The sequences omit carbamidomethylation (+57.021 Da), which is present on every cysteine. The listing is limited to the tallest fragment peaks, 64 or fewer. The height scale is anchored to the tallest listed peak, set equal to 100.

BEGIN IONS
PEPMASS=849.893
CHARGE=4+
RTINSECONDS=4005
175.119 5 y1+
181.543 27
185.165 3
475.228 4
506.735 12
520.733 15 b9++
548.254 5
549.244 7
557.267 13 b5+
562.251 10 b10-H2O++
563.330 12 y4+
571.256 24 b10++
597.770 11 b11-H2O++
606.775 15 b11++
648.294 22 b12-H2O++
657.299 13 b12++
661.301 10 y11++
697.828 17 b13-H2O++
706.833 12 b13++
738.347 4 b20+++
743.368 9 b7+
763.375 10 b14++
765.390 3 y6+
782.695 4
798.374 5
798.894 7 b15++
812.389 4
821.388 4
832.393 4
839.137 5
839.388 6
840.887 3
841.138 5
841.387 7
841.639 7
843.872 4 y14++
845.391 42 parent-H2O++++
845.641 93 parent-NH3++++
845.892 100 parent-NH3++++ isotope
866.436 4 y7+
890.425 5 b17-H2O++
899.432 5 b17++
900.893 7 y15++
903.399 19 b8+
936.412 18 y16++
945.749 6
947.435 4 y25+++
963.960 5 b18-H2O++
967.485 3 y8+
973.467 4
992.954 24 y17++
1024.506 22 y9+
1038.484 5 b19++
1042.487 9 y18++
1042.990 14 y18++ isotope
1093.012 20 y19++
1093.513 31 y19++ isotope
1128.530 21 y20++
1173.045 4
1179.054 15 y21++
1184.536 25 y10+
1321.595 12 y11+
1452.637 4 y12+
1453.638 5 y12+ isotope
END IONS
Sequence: DAVRN[Deamidated]SVCHTATVIANSFMHCGTTSDQFLR 95%
Molecular formula: C141H222N44O48S3
Intensity explained: 86%
Cleavages seen: 21 of 29
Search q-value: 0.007

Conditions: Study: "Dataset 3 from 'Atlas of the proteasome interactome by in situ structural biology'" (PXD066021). The sample was sourced from Homo sapiens. Cleaved with trypsin. What were the spectra measured on? Orbitrap Eclipse.